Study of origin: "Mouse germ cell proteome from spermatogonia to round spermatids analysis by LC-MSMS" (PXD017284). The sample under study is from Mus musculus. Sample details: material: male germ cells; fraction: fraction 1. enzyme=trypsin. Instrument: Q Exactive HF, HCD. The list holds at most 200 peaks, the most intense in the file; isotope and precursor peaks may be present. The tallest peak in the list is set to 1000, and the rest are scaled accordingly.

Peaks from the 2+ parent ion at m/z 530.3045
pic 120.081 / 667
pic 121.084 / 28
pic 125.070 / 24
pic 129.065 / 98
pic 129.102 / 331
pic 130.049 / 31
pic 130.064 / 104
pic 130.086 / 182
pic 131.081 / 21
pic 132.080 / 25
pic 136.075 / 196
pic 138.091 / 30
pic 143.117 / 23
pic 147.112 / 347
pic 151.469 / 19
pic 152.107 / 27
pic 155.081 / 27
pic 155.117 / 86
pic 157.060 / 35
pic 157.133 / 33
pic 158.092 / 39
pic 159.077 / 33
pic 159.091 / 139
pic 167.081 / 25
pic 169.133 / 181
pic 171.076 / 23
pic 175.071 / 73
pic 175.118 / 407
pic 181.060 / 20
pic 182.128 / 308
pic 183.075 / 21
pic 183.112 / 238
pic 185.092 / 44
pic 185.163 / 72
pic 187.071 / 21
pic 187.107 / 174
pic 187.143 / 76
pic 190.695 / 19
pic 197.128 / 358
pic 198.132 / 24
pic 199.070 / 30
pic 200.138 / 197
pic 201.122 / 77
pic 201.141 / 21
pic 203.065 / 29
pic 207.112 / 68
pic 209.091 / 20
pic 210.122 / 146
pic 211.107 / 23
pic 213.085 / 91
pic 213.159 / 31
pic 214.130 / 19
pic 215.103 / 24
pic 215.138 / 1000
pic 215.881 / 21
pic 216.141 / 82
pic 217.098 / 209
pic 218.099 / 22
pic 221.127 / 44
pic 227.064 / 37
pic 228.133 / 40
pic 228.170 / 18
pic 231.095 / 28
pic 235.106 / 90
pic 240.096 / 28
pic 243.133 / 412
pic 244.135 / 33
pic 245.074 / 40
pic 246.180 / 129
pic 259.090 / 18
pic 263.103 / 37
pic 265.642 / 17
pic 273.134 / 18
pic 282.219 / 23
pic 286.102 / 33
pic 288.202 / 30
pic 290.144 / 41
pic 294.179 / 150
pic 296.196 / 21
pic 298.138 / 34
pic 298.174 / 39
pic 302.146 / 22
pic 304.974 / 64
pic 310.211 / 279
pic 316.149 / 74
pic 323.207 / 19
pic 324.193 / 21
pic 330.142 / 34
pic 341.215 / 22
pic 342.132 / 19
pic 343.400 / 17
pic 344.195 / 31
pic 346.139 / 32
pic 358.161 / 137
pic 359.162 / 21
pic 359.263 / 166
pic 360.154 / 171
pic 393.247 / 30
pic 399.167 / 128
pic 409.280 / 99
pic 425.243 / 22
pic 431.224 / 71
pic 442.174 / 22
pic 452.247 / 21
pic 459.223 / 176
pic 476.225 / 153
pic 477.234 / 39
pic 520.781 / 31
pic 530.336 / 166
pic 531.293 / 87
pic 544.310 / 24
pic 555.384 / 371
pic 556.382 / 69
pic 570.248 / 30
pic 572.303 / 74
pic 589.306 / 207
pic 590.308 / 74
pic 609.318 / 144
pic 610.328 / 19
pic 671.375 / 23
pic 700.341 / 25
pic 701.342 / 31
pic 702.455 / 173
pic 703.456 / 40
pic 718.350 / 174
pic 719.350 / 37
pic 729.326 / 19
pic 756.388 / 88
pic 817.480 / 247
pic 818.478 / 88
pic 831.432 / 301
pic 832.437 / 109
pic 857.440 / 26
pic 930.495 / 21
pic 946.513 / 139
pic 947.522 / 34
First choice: LEDFPVIVK (secure)
Chemical formula: C51H82N10O14
Precursor mass error: -6.4 ppm
Intensity explained: 42%
Bond coverage: 7 of 8
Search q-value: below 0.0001
From protein: Fanconi anemia group D2 protein homolog (Fancd2, Q80V62)
Residues: 273-281
Taxon: Mus musculus
Order taken from the database: P5-V6
Annotated peaks: imm F (120.081), imm F isotope (121.084), y1-H2O (129.102), y1-NH3 (130.086), y1 (147.112), a2 (215.138), a2 isotope (216.141), y2-H2O (228.170), b2 (243.133), b2 isotope (244.135), y2 (246.180), int. PVI (310.211), int. FPV (344.195), b3 (358.161), b3 isotope (359.162), y3 (359.263), int. DFP (360.154), int. PVIV (409.280), int. DFPV (459.223), y5 (555.384), b6 (701.342), y6 (702.455), y6 isotope (703.456), y7 (817.480), y7 isotope (818.478), y8 (946.513), y8 isotope (947.522)